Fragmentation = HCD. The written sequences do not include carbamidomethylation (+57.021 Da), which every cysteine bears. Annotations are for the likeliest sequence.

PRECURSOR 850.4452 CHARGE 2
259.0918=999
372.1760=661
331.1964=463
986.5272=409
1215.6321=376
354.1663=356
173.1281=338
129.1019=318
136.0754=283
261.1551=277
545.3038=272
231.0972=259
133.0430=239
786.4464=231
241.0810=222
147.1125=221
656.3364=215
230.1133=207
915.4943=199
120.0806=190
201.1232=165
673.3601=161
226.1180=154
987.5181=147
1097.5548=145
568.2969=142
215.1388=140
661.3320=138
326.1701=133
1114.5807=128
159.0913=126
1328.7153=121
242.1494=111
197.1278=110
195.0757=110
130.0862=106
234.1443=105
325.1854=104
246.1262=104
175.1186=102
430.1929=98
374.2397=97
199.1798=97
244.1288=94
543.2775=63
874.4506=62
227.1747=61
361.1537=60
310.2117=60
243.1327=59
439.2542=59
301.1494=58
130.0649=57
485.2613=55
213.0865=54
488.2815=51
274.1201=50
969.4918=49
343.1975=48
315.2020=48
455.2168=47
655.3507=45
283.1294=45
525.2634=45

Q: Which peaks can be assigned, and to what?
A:
147.1125  y(1) +K
261.1551  y(2) +N
374.2397  y(3) +I
488.2815  y(4) +N
545.3038  y(5) +G
673.3601  y(6) +Q
786.4464  y(7) +I
915.4943  y(8) +E
986.5272  y(9) +A
1114.5807  y(10) +Q
1215.6321  y(11) +T
1328.7153  y(12) +L
259.0918  b(2) +EE
372.1760  b(3) +L
485.2613  b(4) +L
129.1019  y(1)-H2O
130.0862  y(1)-NH3
244.1288  y(2)-NH3
656.3364  y(6)-NH3
969.4918  y(9)-NH3
1097.5548  y(10)-NH3
241.0810  b(2)-H2O
354.1663  b(3)-H2O
568.2969  b(5)-H2O
231.0972  a(2)
197.1278  internal-LT-H2O
199.1798  internal-LL-CO
215.1388  internal-LT
227.1747  internal-LL
230.1133  internal-TQ
242.1494  internal-IQ
243.1327  internal-EL
301.1494  internal-TQA
325.1854  internal-LTQ-H2O
343.1975  internal-LTQ
430.1929  internal-TQAE

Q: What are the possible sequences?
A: EELLTQAEIQGNINK (prob. 0.99)

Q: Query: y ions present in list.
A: y1, y2, y3, y4, y5, y6, y7, y8, y9, y10, y11 and y12.

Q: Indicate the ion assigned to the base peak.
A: The peak at m/z 259.0918 is b(2): the first 2 residues (EE), charge 1+.